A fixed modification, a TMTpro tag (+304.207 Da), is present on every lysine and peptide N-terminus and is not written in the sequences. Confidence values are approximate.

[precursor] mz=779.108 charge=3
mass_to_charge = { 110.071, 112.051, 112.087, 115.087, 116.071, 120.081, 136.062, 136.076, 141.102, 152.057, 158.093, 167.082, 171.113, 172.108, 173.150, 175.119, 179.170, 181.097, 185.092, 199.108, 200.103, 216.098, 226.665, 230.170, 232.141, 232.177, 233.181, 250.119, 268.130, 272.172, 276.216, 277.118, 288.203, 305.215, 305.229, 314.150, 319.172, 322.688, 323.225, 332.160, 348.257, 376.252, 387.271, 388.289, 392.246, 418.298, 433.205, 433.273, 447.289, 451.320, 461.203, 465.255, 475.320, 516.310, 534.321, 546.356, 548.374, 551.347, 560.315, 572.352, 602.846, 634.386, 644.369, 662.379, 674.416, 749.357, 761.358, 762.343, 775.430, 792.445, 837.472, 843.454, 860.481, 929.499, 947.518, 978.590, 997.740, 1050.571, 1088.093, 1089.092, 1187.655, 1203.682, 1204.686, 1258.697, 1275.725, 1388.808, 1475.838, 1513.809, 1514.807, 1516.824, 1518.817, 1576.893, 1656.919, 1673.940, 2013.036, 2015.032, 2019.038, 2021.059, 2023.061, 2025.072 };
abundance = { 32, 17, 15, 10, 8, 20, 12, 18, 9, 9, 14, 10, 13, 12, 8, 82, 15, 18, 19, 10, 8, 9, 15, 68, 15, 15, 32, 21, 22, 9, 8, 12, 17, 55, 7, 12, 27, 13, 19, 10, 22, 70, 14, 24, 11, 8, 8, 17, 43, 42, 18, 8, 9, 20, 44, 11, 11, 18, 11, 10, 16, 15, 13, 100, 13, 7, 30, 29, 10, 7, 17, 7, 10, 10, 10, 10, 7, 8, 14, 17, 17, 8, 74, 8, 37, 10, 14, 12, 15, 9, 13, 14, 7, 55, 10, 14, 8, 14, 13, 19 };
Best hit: AASQPTSLAPEKLREE - 0.99
Modified residues: only the fixed ones; Elemental formula: C89[13C]14H173N23[15N]4O33; Calculated mass: 2334.3040 Da; Explained intensity: 38%; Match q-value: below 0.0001; Source protein: Membrane-bound acylglycerophosphatidylinositol O-acyltransferase MBOAT7 (MBOAT7, Q96N66); Location: 457-472; Order not fixed by the main ion series: P10-E11, K12-L13, R14-E16
Fragment ions: 433.21 = y3 +REE, 978.59 = y5 +KL, 1204.69 = y7 +PE, 602.85 = y7++, 1275.73 = y8 +A, 1388.81 = y9 +L, 1475.84 = y10 +S, 1576.89 = y11 +T, 1673.94 = y12 +P, 837.47 = y12++, 376.25 = b1 +A, 447.29 = b2 +A, 534.32 = b3 +S, 662.38 = b4 +Q, 860.48 = b6 +PT, 947.52 = b7 +S, 1187.66 = y7-NH3, 1258.70 = y8-NH3, 1656.92 = y12-NH3, 516.31 = b3-H2O, 644.37 = b4-H2O, 843.45 = b6-NH3, 929.50 = b7-H2O, 348.26 = a1, 634.39 = a4, 112.09 = Imm-R-NH3, 305.22 = intact tag

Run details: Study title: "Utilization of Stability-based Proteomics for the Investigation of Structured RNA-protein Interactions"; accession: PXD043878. Species of origin: Homo sapiens. Sample details: strain: LNCaP; material: nuclear lysate. The proteins underwent trypsin digestion. Instrument = Orbitrap Exploris 480; fragmentation = HCD.